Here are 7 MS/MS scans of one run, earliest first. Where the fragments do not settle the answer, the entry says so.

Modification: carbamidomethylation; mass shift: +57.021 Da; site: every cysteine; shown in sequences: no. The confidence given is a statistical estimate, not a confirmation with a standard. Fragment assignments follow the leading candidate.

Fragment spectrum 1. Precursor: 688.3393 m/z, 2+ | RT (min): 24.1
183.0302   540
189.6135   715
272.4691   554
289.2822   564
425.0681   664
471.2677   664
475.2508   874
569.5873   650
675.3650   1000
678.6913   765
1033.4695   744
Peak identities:
475.2508: y4
675.3650: y6
1033.4695: y9
Match: LTQDNESLAQEK [0.90]
PTMs: none
Elemental formula: C56H94N16O24
Monoisotopic mass: 1374.6627 Da
Organism: Chaetomium thermophilum

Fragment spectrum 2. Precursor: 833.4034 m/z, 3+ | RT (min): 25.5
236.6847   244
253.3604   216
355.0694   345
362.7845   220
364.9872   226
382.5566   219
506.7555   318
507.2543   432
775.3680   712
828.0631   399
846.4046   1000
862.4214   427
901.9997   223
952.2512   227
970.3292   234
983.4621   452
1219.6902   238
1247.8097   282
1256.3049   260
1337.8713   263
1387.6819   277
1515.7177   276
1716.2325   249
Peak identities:
775.3680: y8
846.4046: y9
983.4621: y10
1387.6819: b15
862.4214: b18++
506.7555: b10-H2O++
Match: RLESEGVSTAAASGAQHAGGVEGSNR [0.60]; else anything else [0.40]

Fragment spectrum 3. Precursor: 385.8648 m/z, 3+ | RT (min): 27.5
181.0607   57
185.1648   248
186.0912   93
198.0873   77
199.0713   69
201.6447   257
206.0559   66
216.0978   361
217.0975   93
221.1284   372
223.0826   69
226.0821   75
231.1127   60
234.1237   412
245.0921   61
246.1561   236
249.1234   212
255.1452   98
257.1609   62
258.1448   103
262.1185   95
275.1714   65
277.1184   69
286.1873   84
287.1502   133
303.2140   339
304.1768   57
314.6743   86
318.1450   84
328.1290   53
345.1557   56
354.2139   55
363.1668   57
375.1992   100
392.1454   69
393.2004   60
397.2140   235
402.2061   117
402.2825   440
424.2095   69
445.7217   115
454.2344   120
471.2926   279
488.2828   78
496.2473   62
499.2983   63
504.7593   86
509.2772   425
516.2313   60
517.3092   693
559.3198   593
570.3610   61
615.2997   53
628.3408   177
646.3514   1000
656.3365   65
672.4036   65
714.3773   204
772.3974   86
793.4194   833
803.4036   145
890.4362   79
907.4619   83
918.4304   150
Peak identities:
303.2140: y2
402.2825: y3
201.6447: y3++
517.3092: y4
646.3514: y5
793.4194: y6
397.2140: y6++
907.4619: y7
454.2344: y7++
504.7593: y8++
249.1234: b2
363.1668: b3
286.1873: y2-NH3
499.2983: y4-H2O
628.3408: y5-H2O
314.6743: y5-H2O++
890.4362: y7-NH3
445.7217: y7-NH3++
496.2473: y8-NH3++
231.1127: b2-H2O
345.1557: b3-H2O
221.1284: a2
198.0873: internal TN-H2O
216.0978: internal TN
234.1237: internal NF-CO
262.1185: internal NF
277.1184: internal FE
392.1454: internal FED
Match: FTNFEDVKR [0.99]
PTMs: none
Elemental formula: C52H78N14O16
Monoisotopic mass: 1154.5720 Da
Organism: Chaetomium thermophilum

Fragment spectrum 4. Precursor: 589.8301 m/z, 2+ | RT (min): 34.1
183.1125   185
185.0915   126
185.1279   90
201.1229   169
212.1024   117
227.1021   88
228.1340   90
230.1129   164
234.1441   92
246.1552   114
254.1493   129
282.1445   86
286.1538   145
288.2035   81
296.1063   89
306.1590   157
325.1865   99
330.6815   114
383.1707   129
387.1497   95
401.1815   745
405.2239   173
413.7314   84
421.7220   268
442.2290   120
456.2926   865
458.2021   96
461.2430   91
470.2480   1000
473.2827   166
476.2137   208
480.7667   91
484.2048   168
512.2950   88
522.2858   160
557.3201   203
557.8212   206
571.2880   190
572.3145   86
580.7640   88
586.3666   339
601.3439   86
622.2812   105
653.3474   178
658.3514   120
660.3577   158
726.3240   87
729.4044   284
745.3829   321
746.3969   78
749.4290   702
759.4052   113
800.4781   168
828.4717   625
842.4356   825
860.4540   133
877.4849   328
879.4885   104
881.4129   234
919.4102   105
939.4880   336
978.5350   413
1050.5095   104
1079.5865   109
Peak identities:
246.1552: y2
473.2827: y4
586.3666: y5
749.4290: y6
877.4849: y7
978.5350: y8
1079.5865: y9
201.1229: b2
860.4540: y7-NH3
480.7667: y8-H2O++
183.1125: b2-H2O
Match: VTTQYLNIAR [0.99]
PTMs: none
Elemental formula: C52H87N15O16
Monoisotopic mass: 1177.6455 Da
Organism: Chaetomium thermophilum

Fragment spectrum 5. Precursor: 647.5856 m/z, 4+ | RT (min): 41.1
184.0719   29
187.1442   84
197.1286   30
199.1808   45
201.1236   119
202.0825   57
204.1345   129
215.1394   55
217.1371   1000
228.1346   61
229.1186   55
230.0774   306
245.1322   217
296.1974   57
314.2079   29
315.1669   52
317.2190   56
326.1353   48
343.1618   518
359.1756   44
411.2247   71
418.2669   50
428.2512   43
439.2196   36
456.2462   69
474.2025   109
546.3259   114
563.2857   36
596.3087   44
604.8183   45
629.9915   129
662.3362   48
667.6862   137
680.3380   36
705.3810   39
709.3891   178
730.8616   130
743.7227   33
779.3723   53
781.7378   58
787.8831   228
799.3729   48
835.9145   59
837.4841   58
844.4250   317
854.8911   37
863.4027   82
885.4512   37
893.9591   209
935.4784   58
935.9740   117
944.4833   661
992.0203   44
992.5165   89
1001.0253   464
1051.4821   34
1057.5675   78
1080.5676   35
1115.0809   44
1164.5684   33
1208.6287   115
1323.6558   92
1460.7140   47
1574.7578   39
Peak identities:
204.1345: y2
317.2190: y3
418.2669: y4
546.3259: y6
709.3891: y7
837.4841: y8
1080.5676: y10
1208.6287: y12
604.8183: y12++
1323.6558: y13
662.3362: y13++
1460.7140: y14
730.8616: y14++
1574.7578: y15
787.8831: y15++
844.4250: y16++
563.2857: y16+++
893.9591: y17++
596.3087: y17+++
944.4833: y18++
629.9915: y18+++
1001.0253: y19++
667.6862: y19+++
1057.5675: y20++
705.3810: y20+++
1115.0809: y21++
743.7227: y21+++
781.7378: y22+++
245.1322: b2
359.1756: b3
474.2025: b4
201.1236: y4-NH3++
779.3723: y15-NH3++
835.9145: y16-NH3++
885.4512: y17-NH3++
935.4784: y18-H2O++
935.9740: y18-NH3++
992.0203: y19-H2O++
992.5165: y19-NH3++
217.1371: a2
187.1442: internal IT-CO
197.1286: internal IT-H2O
202.0825: internal ND-CO
215.1394: internal IT
228.1346: internal LN
229.1186: internal DI
230.0774: internal ND
296.1974: internal ITV-H2O
314.2079: internal ITV
343.1618: internal LND
428.2512: internal TVIN
456.2462: internal LNDI
Match: MLNDIITVINHDGANEKYGATIGK [0.99]
PTMs: none
Elemental formula: C112H183N31O37S
Monoisotopic mass: 2586.3112 Da
Organism: Chaetomium thermophilum

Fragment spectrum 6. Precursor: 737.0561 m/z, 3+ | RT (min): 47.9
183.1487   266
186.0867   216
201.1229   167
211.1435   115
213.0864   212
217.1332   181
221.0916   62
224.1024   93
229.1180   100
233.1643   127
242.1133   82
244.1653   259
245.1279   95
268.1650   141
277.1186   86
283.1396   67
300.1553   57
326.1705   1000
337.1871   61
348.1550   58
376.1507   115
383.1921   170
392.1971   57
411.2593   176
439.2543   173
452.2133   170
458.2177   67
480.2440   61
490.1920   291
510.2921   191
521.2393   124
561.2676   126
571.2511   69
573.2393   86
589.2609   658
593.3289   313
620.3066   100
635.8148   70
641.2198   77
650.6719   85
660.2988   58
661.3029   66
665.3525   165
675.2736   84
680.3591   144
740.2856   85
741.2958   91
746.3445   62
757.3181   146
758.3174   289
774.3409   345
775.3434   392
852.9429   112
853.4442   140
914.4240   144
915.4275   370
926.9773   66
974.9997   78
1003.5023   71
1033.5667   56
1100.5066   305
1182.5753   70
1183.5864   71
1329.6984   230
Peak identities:
1003.5023: y10
1329.6984: y13
665.3525: y13++
852.9429: y16++
974.9997: y18++
233.1643: a2
853.4442: y16++ 13C
Match: LFPFFEVPTKDNEGAASVLK [0.60]; else anything else [0.40]

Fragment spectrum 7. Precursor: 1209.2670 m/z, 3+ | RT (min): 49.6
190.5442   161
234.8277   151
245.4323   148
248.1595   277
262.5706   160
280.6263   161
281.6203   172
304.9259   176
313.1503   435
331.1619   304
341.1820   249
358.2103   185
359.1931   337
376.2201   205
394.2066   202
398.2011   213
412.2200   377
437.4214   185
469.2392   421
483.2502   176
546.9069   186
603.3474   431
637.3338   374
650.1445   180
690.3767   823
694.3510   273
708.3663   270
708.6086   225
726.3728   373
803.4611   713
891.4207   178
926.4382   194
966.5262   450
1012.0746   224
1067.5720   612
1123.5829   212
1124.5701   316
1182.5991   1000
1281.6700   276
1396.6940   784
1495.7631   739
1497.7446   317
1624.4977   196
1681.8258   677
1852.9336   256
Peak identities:
248.1595: y2
376.2201: y3
603.3474: y5
690.3767: y6
803.4611: y7
966.5262: y8
1067.5720: y9
1182.5991: y10
1281.6700: y11
1396.6940: y12
1495.7631: y13
1681.8258: y15
331.1619: b4
726.3728: b9
1123.5829: b14
358.2103: y3-H2O
359.1931: y3-NH3
313.1503: b4-H2O
412.2200: b5-H2O
469.2392: b6-H2O
637.3338: b8-H2O
708.3663: b9-H2O
341.1820: internal SVGP
394.2066: internal PAAGP
Match: TAASVGPAAGPSGVSTTGFGTGLGEVDVDTYLSNLQTK [0.90]
PTMs: none
Elemental formula: C156H249N41O58
Monoisotopic mass: 3624.7795 Da
Organism: Chaetomium thermophilum

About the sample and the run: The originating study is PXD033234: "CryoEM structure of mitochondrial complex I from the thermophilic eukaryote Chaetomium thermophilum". The sample comes from Thermochaetoides thermophila. Protease: trypsin. Measured on Orbitrap Fusion Lumos (HCD).